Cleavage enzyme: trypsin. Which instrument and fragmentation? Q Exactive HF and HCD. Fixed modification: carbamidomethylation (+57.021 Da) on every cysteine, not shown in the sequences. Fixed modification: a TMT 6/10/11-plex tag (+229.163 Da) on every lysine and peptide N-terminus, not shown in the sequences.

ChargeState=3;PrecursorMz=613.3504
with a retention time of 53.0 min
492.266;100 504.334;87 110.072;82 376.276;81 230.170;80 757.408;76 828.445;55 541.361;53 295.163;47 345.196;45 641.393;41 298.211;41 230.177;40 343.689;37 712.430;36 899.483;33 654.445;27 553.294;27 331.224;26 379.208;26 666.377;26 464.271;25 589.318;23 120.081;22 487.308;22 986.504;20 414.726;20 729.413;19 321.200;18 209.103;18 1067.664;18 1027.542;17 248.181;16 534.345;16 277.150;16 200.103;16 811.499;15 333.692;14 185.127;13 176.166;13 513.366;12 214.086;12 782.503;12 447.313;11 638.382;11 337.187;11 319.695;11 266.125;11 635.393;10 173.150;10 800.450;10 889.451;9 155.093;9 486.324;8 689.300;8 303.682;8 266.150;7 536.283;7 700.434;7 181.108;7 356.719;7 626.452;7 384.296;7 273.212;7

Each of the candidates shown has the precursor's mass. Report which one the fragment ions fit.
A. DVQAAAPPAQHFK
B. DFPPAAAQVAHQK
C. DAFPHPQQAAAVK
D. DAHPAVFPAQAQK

Answer: B

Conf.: firm
Annotation:
110.072 immonium H
120.081 immonium F
181.108 internal-AH-CO
200.103 internal-AQ
209.103 internal-AH
230.170 tag ion
266.125 internal-HQ
266.150 internal-PPA
321.200 y3 2+
337.187 internal-PPAA
345.196 b1
356.719 y4 2+
376.276 y1
464.271 a2
486.324 y2-H2O
487.308 y2-NH3
492.266 b2
504.334 y2
536.283 internal-PPAAAQ
589.318 b3
641.393 y3
712.430 y4
729.413 a5
757.408 b5
800.450 a6
811.499 y5
828.445 b6
899.483 b7
1027.542 b8